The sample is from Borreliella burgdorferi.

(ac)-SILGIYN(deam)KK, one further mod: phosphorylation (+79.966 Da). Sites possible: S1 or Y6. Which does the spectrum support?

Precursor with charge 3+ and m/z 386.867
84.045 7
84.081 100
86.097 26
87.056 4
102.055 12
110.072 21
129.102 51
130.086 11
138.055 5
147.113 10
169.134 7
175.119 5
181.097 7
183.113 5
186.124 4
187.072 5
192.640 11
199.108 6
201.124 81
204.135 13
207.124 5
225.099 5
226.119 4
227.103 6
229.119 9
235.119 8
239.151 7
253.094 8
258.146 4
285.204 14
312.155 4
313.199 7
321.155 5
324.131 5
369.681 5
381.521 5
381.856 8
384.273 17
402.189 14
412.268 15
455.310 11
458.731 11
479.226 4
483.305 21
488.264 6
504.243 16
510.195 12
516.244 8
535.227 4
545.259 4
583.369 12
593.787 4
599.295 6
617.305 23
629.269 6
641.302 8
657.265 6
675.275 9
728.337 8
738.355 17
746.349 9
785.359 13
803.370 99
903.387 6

The location is Y6: (ac)-SILGIY(ph)N(deam)KK. The fragment evidence, y6++ at 402.189, y7++ at 458.731 and y6+ at 803.370, agrees with Y6 but not with S1.

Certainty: 99%
Peak assignments: K-NH3 immonium = 84.081, y6+ = 803.370, y1-H2O+ = 129.102, L/I immonium = 86.097, y6++ = 402.189, a1+ = 102.055, y7++ = 458.731, y1-NH3+ = 130.086, y1+ = 147.113, y5+ = 746.349